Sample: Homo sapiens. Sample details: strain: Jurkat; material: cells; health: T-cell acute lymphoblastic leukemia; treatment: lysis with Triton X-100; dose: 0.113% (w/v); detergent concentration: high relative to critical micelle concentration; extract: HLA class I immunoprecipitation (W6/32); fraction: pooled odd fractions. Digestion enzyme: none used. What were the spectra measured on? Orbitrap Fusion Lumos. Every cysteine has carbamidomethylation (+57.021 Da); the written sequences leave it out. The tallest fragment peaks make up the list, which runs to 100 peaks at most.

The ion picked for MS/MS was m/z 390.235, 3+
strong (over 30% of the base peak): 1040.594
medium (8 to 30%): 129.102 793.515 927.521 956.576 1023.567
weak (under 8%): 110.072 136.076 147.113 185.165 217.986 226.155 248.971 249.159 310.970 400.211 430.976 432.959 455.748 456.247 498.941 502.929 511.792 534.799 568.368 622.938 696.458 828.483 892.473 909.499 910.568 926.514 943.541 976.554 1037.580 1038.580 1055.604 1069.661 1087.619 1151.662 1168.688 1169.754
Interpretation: KPNRERQKL
How sure: 0.99
Modifications: none
Theoretical neutral mass: 1167.6836 Da
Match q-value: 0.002
Measured neutral mass: 1167.683 Da
Fragment assignments: y7 (943.541) | y8 (1040.594) | b2 (226.155) | b7 (909.499) | y7-NH3 (926.514) | y8-NH3 (1023.567) | y8-H2O++ (511.792) | b7-NH3 (892.473) | p (1168.688)